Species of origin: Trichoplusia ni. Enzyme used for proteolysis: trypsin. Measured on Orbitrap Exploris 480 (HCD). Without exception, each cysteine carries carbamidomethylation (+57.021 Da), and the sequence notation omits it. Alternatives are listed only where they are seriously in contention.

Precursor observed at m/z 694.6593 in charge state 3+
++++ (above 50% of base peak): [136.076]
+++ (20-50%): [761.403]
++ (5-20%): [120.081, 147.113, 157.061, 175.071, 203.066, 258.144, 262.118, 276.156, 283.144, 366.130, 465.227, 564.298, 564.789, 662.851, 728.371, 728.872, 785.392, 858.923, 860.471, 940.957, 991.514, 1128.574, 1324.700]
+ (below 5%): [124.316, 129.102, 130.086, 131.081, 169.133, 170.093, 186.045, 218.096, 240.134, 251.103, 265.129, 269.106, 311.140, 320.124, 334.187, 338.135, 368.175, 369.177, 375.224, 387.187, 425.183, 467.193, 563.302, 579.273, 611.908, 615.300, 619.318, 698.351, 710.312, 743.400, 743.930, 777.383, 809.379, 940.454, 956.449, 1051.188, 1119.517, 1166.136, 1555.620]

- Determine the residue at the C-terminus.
  Lysine, written K.

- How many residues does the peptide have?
  18 amino acid residues.

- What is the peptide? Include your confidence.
  * SDYFNMPVHMVPTSTVEK, 0.99

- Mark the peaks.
  imm(F)	120.081
y1-H2O	129.102
y1-NH3	130.086
imm(Y)	136.076
y1	147.113
a2	175.071
b2	203.066
y2-H2O	258.144
internal FN	262.118
internal HM	269.106
y2	276.156
internal YF-CO	283.144
internal YF	311.140
internal PVH	334.187
a3	338.135
b3	366.130
internal VHM	368.175
y3	375.224
internal PTST	387.187
internal YFN	425.183
internal MPVH	465.227
y5	563.302
internal PVHMV	564.298
y10++	564.789
internal PTSTVE	615.300
y12++	662.851
y13++	728.371
y13++ isotope	728.872
y7-H2O	743.400
y7	761.403
y14++	785.392
y15++	858.923
y8	860.471
y16++	940.454
y9	991.514
y10	1128.574
y12	1324.700